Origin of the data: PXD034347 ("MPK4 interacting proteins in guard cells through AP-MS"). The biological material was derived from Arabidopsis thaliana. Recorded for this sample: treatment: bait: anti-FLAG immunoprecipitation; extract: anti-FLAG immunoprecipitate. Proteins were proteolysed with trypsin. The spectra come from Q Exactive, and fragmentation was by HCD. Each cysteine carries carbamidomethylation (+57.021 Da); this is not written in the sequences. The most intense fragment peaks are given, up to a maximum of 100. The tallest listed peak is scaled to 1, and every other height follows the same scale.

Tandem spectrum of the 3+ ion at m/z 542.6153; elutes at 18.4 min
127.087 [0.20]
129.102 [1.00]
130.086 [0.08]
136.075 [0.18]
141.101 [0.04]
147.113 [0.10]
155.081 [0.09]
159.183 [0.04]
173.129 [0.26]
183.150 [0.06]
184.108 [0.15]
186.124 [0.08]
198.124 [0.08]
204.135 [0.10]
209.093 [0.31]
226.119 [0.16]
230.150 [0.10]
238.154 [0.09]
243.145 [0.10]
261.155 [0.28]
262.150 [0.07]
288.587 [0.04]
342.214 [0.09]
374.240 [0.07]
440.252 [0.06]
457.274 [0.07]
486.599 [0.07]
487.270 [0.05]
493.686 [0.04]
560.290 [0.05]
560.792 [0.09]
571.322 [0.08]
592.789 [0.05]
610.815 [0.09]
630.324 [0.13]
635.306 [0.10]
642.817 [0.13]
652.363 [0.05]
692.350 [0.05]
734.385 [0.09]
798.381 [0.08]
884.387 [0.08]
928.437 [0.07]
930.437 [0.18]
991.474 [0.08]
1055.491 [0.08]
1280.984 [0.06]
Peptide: NKVTKEQYNM(+15.99)LGGK
Match confidence: 99%
Not ruled out: nothing close
Modifications: oxidation on M10
Formula: C69H116N20O23S
Calculated mass: 1624.8243 Da
Precursor error: -0.1 ppm
Residues whose order the peaks leave open: N1-K2, T4-K5, E6-Q7, Y8-M10
Annotated peaks: y1 = 147.113, y2 = 204.135, y3 = 261.155, y4 = 374.240, y7 = 798.381, y9 = 1055.491, y11 2+ = 642.817, y12 2+ = 692.350, b2 = 243.145, b3 = 342.214, y1-H2O = 129.102, y1-NH3 = 130.086, y2-H2O = 186.124, y5-CH4SO = 457.274, y6-CH4SO = 571.322, y7-CH4SO = 734.385, y11-CH4SO 2+ = 610.815, b2-NH3 = 226.119, imm(Y) = 136.075